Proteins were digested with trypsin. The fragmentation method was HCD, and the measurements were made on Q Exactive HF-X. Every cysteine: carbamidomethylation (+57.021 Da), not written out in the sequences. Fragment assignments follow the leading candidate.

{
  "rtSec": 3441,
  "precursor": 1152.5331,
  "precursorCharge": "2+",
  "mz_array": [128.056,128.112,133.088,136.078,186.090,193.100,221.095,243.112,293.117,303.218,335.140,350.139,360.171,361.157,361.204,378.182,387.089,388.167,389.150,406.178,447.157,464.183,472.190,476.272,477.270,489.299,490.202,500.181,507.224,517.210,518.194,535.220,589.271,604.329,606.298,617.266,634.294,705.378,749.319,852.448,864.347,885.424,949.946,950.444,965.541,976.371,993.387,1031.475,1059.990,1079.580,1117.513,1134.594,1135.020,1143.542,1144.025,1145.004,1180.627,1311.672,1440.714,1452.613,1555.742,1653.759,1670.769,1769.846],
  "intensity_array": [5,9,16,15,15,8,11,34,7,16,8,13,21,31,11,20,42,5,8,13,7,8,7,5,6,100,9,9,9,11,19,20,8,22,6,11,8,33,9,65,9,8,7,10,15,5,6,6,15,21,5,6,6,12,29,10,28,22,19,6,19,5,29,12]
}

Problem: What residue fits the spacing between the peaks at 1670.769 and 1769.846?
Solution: For a gap of 99.077, the match is valine (V), with residue mass 99.068.

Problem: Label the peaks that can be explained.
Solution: 136.08 imm. Y; 186.09 b2+; 193.10 int. GY-CO; 221.10 int. GY; 243.11 b3+; 293.12 int. YE; 303.22 y2+; 335.14 int. NGY; 350.14 int. GYE; 378.18 a4+; 388.17 b4-H2O+; 389.15 b4-NH3+; 406.18 b4+; 464.18 int. NGYE; 489.30 y3+; 507.22 a5+; 517.21 b5-H2O+; 518.19 b5-NH3+; 535.22 b5+; 604.33 y4+; 606.30 a6+; 617.27 b6-NH3+; 634.29 b6+; 705.38 y5+; 749.32 b7+; 852.45 y6+; 864.35 b8+; 885.42 y14++; 949.95 y15++; 950.44 y15++ isotope; 965.54 y7+; 976.37 b9-NH3+; 993.39 b9+; 1031.48 y16++; 1059.99 y17++; 1079.58 y8+; 1144.03 precursor-NH3++; 1180.63 y9+; 1311.67 y10+; 1440.71 y11+; 1452.61 b13+; 1555.74 y12+; 1670.77 y13+; 1769.85 y14+

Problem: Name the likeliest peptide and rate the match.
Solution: {"ANGYEVDDEMTNIFTDWRK": "99%"}

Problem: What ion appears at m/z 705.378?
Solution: The peak at m/z 705.378 comes from y5+, that is, the last 5 residues (TDWRK), charge 1+.